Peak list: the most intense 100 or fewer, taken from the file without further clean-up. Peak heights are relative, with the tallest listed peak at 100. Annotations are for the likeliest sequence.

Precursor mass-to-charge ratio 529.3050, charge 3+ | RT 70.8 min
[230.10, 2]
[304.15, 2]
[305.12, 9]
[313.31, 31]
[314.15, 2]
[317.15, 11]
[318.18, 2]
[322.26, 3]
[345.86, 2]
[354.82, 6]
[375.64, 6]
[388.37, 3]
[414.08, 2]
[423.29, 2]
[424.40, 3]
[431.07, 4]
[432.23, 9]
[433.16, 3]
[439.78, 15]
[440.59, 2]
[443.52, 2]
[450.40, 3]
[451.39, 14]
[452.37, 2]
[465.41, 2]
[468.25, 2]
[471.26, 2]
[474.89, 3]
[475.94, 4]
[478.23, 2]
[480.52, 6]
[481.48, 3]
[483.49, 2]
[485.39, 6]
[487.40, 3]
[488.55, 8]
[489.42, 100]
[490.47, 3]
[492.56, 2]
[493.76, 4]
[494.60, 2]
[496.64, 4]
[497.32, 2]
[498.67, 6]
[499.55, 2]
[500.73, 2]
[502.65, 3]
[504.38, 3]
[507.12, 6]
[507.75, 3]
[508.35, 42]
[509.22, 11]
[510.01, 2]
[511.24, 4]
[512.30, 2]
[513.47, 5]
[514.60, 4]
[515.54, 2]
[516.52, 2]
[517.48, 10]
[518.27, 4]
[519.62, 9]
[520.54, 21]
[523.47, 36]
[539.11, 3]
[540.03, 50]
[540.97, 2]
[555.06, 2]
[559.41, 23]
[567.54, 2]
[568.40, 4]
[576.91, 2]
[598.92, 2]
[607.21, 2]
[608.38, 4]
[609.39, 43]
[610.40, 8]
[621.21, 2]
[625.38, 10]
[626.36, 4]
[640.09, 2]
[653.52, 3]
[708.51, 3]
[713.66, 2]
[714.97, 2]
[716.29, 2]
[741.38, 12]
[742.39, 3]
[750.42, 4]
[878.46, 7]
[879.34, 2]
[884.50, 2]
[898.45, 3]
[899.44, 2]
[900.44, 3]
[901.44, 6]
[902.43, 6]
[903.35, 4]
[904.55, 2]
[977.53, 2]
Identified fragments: 305.12 (y3++), 439.78 (b5++), 451.39 (y1), 452.37 (y1 iso1), 489.42 (b6++), 508.35 (y2), 509.22 (y2 iso1), 523.47 (prec-H2O+++), 540.03 (b7++), 559.41 (b8-H2O++), 609.39 (y3), 610.40 (y3 iso1), 621.21 (b3), 708.51 (y4), 750.42 (b4), 878.46 (b5), 879.34 (b5 iso1), 977.53 (b6)
Candidates:
  [+304.2071]-TTNEQVTGK[+304.2071] (prob. 99%)
Mods: a TMTpro tag on the N-terminus and a TMTpro tag on K9
Chemical formula: C55[13C]14H118N14[15N]4O23
Precursor mass error: -2.3 ppm
Matched intensity: 53%
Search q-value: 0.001

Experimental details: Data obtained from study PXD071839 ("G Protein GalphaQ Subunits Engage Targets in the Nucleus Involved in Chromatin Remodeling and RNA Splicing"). Sample organism: Homo sapiens. Experimental condition: strain: HEK293A; material: cells; extract: streptavidin pulldown of biotinylated proteins; multiplexed conditions: Galphaq(Q209L)-TurboID, Galphaq(wild type)-TurboID, TurboID-CaaX control. Digested with trypsin. The measurements used Orbitrap Fusion as the mass spectrometer and CID for fragmentation. The fragment scans are low resolution (about ±0.5 m/z).